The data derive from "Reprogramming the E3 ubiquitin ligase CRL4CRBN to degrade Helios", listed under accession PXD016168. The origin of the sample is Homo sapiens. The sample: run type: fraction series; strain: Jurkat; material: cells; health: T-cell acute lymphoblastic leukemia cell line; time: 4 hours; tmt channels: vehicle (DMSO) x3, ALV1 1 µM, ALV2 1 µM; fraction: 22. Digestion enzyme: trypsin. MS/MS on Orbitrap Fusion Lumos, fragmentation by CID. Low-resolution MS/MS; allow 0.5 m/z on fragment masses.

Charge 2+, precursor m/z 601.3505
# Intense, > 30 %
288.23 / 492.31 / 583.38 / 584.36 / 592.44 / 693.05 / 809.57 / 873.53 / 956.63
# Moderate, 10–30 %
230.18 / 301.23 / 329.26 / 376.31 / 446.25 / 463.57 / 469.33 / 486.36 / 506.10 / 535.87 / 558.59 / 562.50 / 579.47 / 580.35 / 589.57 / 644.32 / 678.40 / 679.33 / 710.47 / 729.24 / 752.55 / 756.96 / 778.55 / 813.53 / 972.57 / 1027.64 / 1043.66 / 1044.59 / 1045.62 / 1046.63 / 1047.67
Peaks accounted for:
- 301.23: a1
- 329.26: b1
- 376.31: y3-NH3
- 492.31: b2
- 580.35: y5-NH3
- 592.44: prec-H2O++
- 710.47: y6
- 752.55: b4
- 809.57: b5
- 873.53: y7
- 956.63: b6
- 1027.64: b7
Plausible peptides:
  [+229.1629]-VYIFGFAR, probability 0.99
Elemental formula: C57[13C]4H89N12[15N]O12 | Mass error: +0.5 ppm | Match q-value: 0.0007 | From protein: T-cell surface glycoprotein CD1b (CD1B, P29016) | Location: 90-97 | Measured neutral mass: 1200.686 Da